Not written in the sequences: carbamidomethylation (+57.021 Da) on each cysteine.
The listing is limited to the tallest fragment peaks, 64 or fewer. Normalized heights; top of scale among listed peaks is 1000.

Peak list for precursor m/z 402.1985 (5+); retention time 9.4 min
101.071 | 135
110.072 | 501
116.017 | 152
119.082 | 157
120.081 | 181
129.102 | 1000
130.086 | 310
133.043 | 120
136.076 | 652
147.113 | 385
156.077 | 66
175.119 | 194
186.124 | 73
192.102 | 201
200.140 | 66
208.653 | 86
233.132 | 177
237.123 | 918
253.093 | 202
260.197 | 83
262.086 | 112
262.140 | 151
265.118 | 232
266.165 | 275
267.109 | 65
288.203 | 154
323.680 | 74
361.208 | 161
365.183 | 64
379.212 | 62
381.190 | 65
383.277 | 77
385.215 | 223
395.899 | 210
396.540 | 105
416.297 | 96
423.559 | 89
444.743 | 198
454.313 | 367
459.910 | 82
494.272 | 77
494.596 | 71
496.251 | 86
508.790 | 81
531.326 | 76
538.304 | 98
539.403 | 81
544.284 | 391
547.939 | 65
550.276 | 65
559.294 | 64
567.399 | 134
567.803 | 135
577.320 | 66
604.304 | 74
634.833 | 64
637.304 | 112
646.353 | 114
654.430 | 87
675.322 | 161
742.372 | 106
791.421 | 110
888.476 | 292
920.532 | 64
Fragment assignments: y(1)-H2O 129.102; a(2) 237.123; imm Y 136.076; imm H 110.072; y(1) 147.113; y(1)-NH3 130.086; y(8) 888.476; b(2) 265.118; y(10) 3+ 385.215; internal-DH 253.093; y(8) 2+ 444.743; y(3) 361.208; y(2) 262.140; imm C(cam) 133.043; internal-TC 262.086; y(7) 791.421; y(11) 3+ 423.559; y(9) 2+ 508.790; y(13) 3+ 494.596; y(10) 2+ 577.320; y(14) 3+ 547.939; internal-DHK 381.190; y(11) 2+ 634.833
Proposed sequence: TYTCNVDHKPSNTKVDK
Confidence: 99%
PTMs: only the fixed ones | Chemical formula: C84H135N25O30S | Mass error: +1.7 ppm | Backbone bonds with an ion: 11 of 16 | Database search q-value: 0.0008 | Order taken from the database: T1-Y2, N5-V6, S11-K14
Probable second peptide in the scan: AFRGQDDKIR, charge 3, m/z 402.55; its peaks: y(1) 175.119; y(2) 288.203; y(3) 416.297; y(4) 531.326; y(5) 646.353; b(6) 675.322

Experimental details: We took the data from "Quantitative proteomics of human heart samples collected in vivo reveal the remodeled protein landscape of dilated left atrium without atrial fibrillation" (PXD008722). In terms of species, the sample is from Homo sapiens. Sample details: material: right atrium biopsy; clinical group: mitral valve regurgitation; fraction: 7. Proteins were proteolysed with trypsin. Fragmentation: HCD; instrument: Q Exactive.